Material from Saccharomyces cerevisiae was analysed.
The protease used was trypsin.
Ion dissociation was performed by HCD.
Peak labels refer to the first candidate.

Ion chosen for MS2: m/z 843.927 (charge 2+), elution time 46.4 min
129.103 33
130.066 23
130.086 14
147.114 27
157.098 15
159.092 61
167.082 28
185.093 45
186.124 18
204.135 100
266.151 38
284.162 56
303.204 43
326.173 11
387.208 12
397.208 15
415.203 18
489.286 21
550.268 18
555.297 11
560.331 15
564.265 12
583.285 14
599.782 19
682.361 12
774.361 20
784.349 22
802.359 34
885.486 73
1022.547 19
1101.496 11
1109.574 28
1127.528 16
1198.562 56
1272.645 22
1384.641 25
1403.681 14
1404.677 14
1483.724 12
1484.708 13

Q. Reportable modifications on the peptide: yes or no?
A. The answer is no.

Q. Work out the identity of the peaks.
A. 147.114 y1 +K | 204.135 y2 +G | 303.204 y3 +V | 489.286 y4 +W | 885.486 y8 | 1022.547 y9 +H | 1109.574 y10 +S | 555.297 y10(2+) | 1272.645 y11 +Y | 1403.681 y12 +M | 185.093 b2 +PS | 284.162 b3 +V | 415.203 b4 +M | 802.359 b7 +YSH | 1127.528 b10 +PEV | 564.265 b10(2+) | 1198.562 b11 +A | 599.782 b11(2+) | 1384.641 b12 +W | 129.103 y1-18 | 130.086 y1-17 | 186.124 y2-18 | 167.082 b2-18 | 266.151 b3-18 | 784.349 b7-18 | 157.098 a2 | 387.208 a4 | 774.361 a7 | 326.173 int. PEV | 397.208 int. PEVA | 682.361 int. PEVAWV | 159.092 imm. W | 1404.677 y12 iso1

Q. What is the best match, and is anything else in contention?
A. PSVMYSHPEVAWVGK (0.99)

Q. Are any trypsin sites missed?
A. No missed sites.